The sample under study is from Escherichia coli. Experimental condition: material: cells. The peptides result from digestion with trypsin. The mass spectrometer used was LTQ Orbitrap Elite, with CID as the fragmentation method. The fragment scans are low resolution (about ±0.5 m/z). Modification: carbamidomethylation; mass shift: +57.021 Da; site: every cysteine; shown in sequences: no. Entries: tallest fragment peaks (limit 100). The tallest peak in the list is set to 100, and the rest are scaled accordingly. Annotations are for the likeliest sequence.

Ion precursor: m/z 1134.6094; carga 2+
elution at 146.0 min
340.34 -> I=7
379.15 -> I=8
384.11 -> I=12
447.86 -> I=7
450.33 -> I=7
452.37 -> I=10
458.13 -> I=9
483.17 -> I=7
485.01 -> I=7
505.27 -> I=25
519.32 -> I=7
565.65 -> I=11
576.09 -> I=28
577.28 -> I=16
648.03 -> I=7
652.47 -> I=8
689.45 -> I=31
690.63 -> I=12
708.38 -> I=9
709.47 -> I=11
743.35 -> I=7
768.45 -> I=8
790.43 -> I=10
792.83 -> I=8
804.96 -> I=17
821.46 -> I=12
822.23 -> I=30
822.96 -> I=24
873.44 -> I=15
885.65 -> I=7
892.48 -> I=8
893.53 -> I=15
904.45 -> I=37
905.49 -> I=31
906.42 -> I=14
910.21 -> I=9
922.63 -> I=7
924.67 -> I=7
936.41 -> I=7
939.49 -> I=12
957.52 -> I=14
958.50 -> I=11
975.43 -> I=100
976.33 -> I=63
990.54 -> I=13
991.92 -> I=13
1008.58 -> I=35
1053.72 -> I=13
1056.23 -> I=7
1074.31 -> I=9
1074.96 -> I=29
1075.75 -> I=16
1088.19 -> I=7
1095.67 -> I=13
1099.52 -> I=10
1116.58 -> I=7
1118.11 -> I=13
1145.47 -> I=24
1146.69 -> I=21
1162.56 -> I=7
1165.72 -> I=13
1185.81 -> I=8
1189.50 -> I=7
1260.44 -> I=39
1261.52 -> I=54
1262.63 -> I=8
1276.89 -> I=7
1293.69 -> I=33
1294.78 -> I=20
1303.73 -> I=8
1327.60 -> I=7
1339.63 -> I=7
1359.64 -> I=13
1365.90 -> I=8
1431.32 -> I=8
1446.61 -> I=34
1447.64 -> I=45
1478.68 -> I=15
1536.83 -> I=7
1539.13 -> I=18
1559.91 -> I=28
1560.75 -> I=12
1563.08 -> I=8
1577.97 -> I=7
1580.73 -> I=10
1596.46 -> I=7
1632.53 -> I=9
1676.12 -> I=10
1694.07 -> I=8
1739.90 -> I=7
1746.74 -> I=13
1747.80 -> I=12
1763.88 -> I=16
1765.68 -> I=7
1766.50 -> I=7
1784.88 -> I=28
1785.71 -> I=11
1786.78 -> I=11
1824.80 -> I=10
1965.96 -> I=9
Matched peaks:
m/z 505.27: y4
m/z 576.09: y5 +A
m/z 689.45: y6 +L
m/z 790.43: y7 +T
m/z 904.45: y8 +N
m/z 975.43: y9 +A
m/z 1074.31: y10 +V
m/z 1145.47: y11 +A
m/z 1260.44: y12 +D
m/z 1359.64: y13 +V
m/z 1446.61: y14 +S
m/z 1559.91: y15 +L
m/z 1784.88: y17 +PQ
m/z 709.47: b6
m/z 822.23: b7 +L
m/z 1008.58: b9 +SV
m/z 1293.69: b12 +DAV
m/z 1478.68: b14 +AN
m/z 1763.88: b17 +TLA
m/z 892.48: b8-NH3
m/z 990.54: b9-H2O
m/z 690.63: y6 13C
m/z 976.33: y9 13C
m/z 1294.78: b12 13C
m/z 1560.75: y15 13C
m/z 1785.71: y17 13C
Peptide: IIEQPQLSVDAVANTLAGWSR (confidence 0.99)
PTMs: none; Formula: C100H162N28O32; Theoretical neutral mass: 2267.1910 Da; Error: +5.8 ppm; Matched intensity: 44%; Backbone bonds with an ion: 13 of 20; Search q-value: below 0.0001; From protein: UDP-N-acetylglucosamine--N-acetylmuramyl-(pentapeptide) pyrophosphoryl-undecaprenol N-acetylglucosamine transferase (murG, Q8X9Y8); Protein positions: 303-323; Organism: Escherichia coli; Precursor neutral mass: 2267.204 Da; Order not shown by the fragments: I1-Q4, P5-Q6, G18-R21